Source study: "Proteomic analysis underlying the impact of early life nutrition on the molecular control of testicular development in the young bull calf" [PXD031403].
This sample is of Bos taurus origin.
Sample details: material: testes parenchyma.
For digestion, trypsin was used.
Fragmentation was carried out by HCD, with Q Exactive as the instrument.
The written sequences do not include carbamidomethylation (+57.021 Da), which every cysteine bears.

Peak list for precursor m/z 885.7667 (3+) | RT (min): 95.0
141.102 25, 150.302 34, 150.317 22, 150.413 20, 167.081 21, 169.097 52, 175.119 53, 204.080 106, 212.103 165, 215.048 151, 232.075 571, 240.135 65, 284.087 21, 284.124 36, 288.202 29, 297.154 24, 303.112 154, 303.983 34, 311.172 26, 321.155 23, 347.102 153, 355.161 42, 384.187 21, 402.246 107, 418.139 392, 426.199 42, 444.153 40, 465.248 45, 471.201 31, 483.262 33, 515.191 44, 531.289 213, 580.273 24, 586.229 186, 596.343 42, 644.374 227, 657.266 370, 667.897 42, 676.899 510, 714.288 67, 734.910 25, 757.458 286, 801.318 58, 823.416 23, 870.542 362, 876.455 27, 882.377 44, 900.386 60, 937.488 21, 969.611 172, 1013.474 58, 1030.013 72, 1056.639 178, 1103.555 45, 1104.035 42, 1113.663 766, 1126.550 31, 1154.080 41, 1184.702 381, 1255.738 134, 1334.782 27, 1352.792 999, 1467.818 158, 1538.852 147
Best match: GAGYTFGQDISETFNHANGLTLVSR
Match confidence: highly likely
Elemental formula: C116H175N33O39
Monoisotopic mass: 2654.2725 Da
Error: +2.2 ppm
Share of listed intensity explained: 3%
Backbone bonds with an ion: 6 of 24
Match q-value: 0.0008
Observed mass: 2654.278 Da
Peak annotations:
141.102 25 [unknown], 150.302 34 [unknown], 150.317 22 [unknown], 150.413 20 [unknown], 167.081 21 [unknown], 169.097 52 [unknown], 175.119 53 [y1], 204.080 106 [unknown], 212.103 165 [unknown], 215.048 151 [unknown], 232.075 571 [unknown], 240.135 65 [unknown], 284.087 21 [unknown], 284.124 36 [unknown], 288.202 29 [unknown], 297.154 24 [unknown], 303.112 154 [unknown], 303.983 34 [unknown], 311.172 26 [unknown], 321.155 23 [unknown], 347.102 153 [unknown], 355.161 42 [unknown], 384.187 21 [unknown], 402.246 107 [unknown], 418.139 392 [unknown], 426.199 42 [unknown], 444.153 40 [unknown], 465.248 45 [unknown], 471.201 31 [unknown], 483.262 33 [unknown], 515.191 44 [unknown], 531.289 213 [unknown], 580.273 24 [unknown], 586.229 186 [unknown], 596.343 42 [unknown], 644.374 227 [unknown], 657.266 370 [unknown], 667.897 42 [unknown], 676.899 510 [unknown], 714.288 67 [unknown], 734.910 25 [unknown], 757.458 286 [unknown], 801.318 58 [unknown], 823.416 23 [y15^2+], 870.542 362 [unknown], 876.455 27 [unknown], 882.377 44 [unknown], 900.386 60 [unknown], 937.488 21 [y17^2+], 969.611 172 [unknown], 1013.474 58 [unknown], 1030.013 72 [y19^2+], 1056.639 178 [unknown], 1103.555 45 [y20^2+], 1104.035 42 [unknown], 1113.663 766 [unknown], 1126.550 31 [unknown], 1154.080 41 [y21^2+], 1184.702 381 [unknown], 1255.738 134 [unknown], 1334.782 27 [unknown], 1352.792 999 [unknown], 1467.818 158 [unknown], 1538.852 147 [unknown]
Probable second peptide in the scan: ACADPAAGSVILLENLR, charge 2, m/z 885.47; its peaks: 232.075: b2, 288.202: y2, 303.112: b3, 402.246: y3, 418.139: b4, 515.191: b5, 531.289: y4, 586.229: b6, 644.374: y5, 657.266: b7, 714.288: b8, 757.458: y6, 801.318: b9, 870.542: y7, 900.386: b10, 969.611: y8, 1013.474: b11, 1056.639: y9, 1113.663: y10, 1184.702: y11, 1255.738: y12, 1352.792: y13, 1467.818: y14, 1538.852: y15